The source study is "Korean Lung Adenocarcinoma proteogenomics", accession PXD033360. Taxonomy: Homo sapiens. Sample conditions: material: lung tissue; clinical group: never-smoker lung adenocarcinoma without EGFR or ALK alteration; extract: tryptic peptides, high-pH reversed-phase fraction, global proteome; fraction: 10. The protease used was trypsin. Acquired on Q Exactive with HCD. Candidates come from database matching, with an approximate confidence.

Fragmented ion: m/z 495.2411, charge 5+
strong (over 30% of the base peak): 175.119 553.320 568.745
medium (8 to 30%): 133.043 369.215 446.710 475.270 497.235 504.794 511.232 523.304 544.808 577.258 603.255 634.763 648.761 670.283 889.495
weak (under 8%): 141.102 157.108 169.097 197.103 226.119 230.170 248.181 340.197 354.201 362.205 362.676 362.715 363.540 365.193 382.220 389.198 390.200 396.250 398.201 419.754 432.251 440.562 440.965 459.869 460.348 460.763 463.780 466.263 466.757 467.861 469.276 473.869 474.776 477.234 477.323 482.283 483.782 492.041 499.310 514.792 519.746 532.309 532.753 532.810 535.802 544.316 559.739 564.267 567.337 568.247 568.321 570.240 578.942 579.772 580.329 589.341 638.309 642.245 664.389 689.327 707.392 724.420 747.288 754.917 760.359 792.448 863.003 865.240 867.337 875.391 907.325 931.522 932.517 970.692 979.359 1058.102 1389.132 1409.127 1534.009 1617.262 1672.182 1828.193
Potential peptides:
  (tmt)-C(cam)SSGRDEDC(cam)APAGRPQPARR: secure
Modified residues: a TMT 6/10/11-plex tag on the N-terminus, carbamidomethylation on C1 and carbamidomethylation on C9 | Chemical formula: C94[13C]4H163N36[15N]O34S2 | Share of listed intensity explained: 56% | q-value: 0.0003 | Protein: A disintegrin and metalloproteinase with thrombospondin motifs 7 (ADAMTS7, Q9UKP4) | Location: 1438-1457 | Species: Homo sapiens
Peak labels: 175.119 [y1], 499.310 [y4], 724.420 [y6], 362.715 [y6++], 469.276 [y8++], 504.794 [y9++], 553.320 [y10++], 369.215 [y10+++], 390.200 [b1], 477.234 [b2], 564.267 [b3], 389.198 [b5++], 446.710 [b6++], 511.232 [b7++], 568.745 [b8++], 648.761 [b9++], 157.108 [y1-H2O], 482.283 [y4-NH3], 707.392 [y6-NH3], 354.201 [y6-NH3++], 432.251 [y7-NH3++], 460.763 [y8-NH3++], 544.808 [y10-NH3++], 580.329 [y11-NH3++], 760.359 [b5-NH3], 875.391 [b6-NH3], 559.739 [b8-H2O++], 362.205 [a1], 141.102 [AP-CO internal], 169.097 [AP internal], 226.119 [PQ internal], 382.220 [RPQ internal], 133.043 [imm C(cam)], 230.170 [intact tag]